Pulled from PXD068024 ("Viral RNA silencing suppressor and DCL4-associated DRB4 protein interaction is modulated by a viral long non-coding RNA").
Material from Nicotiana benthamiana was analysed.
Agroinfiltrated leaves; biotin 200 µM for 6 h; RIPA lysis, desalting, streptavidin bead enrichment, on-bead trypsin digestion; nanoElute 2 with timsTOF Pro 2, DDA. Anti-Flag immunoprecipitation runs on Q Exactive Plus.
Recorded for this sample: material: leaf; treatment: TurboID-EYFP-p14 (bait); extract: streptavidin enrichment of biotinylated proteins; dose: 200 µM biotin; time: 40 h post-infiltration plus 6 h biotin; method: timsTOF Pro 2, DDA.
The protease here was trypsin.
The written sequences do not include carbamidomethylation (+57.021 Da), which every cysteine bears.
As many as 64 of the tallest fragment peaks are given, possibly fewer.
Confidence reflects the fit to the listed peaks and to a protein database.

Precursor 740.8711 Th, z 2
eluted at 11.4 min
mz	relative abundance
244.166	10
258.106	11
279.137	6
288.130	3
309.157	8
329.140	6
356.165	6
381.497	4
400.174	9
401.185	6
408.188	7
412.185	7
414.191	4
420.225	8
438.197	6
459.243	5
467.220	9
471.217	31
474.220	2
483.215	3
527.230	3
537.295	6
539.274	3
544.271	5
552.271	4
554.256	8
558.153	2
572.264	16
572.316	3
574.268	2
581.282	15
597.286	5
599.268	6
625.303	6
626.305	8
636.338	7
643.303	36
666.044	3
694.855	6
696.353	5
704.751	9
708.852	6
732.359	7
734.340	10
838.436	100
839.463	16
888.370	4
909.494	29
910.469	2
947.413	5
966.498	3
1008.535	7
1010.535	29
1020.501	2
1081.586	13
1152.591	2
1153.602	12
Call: ADAAAATAPAPVPSDR [weak, 60%]; else other [weak, 40%]
Assigned peaks: 474.220 -> y(4), 838.436 -> y(8), 1010.535 -> y(10), 1152.591 -> y(12), 258.106 -> b(3), 329.140 -> b(4), 400.174 -> b(5), 471.217 -> b(6), 572.264 -> b(7), 643.303 -> b(8), 696.353 -> y(15)-H2O^2, 554.256 -> b(7)-H2O, 625.303 -> b(8)-H2O, 544.271 -> a(7), 732.359 -> parent-NH3^2